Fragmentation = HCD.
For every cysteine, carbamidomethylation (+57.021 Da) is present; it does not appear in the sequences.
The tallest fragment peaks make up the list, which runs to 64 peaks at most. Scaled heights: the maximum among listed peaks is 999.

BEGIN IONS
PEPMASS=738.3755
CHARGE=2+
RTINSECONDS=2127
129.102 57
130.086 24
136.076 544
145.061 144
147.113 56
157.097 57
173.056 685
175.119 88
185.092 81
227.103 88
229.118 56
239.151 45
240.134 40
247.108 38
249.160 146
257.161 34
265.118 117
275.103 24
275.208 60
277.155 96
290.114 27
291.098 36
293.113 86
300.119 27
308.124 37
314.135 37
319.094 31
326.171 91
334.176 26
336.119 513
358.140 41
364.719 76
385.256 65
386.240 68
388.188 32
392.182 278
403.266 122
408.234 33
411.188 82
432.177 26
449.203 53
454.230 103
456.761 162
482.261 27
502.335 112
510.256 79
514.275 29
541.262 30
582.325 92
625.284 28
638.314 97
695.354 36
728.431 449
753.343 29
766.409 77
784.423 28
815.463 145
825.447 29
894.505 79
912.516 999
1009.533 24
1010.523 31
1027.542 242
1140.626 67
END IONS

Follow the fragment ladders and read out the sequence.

The precursor at m/z 738.3755, charge 2+, has a neutral mass of 1474.736 Da.

The y series goes from the C-terminus, and its starting value is water plus a proton (19.018):
y1 147.113: +128.095 = K
y2 275.208: +128.095 = K
y3 403.266: +128.058 = Q
y4 502.335: +99.069 = V
y6 728.431: +226.096 = possibly E + P
y7 815.463: +87.032 = S
y8 912.516: +97.053 = P
y9 1027.542: +115.026 = D
y10 1140.626: +113.084 = L/I
The gap from the last y ion to the whole peptide (MH+) is 335.12, which corresponds to a gap (residues unknown)

Stepping through the b ions from the N-terminus, beginning from a proton (1.007):
b 173.056: +172.049 = possibly D + G
b 336.119: +163.063 = Y
b 449.203: +113.084 = L/I

That gives [gap 172.049]YLDPS[gap 226.096]VQKK; these steps do not settle the rest. Leu and Ile weigh the same, so both are written L.

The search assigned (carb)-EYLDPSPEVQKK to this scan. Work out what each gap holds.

(carb)-E accounts for the 172.049 gap (calc. 172.048).
PE accounts for the 226.096 gap (calc. 226.095).
The peptide's calculated mass is 1474.730 Da.

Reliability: confident, 99%
Interpreted peaks: 147.11 (y1) | 275.21 (y2) | 403.27 (y3) | 502.34 (y4) | 728.43 (y6) | 364.72 (y6(2+)) | 815.46 (y7) | 408.23 (y7(2+)) | 912.52 (y8) | 456.76 (y8(2+)) | 1027.54 (y9) | 514.28 (y9(2+)) | 1140.63 (y10) | 173.06 (b1) | 336.12 (b2) | 449.20 (b3) | 129.10 (y1-H2O) | 130.09 (y1-NH3) | 385.26 (y3-H2O) | 386.24 (y3-NH3) | 894.51 (y8-H2O) | 1009.53 (y9-H2O) | 1010.52 (y9-NH3) | 145.06 (a1) | 308.12 (a2) | 157.10 (internal PS-CO) | 185.09 (internal PS) | 227.10 (internal PE) | 229.12 (internal LD) | 249.16 (internal YL-CO) | 257.16 (internal QK) | 277.16 (internal YL) | 300.12 (internal DPS) | 314.14 (internal SPE) | 326.17 (internal LDP) | 392.18 (internal YLD) | 411.19 (internal PSPE) | 454.23 (internal PEVQ) | 510.26 (internal PSPEV) | 582.33 (internal PEVQK) | 638.31 (internal PSPEVQ) | 136.08 (imm Y)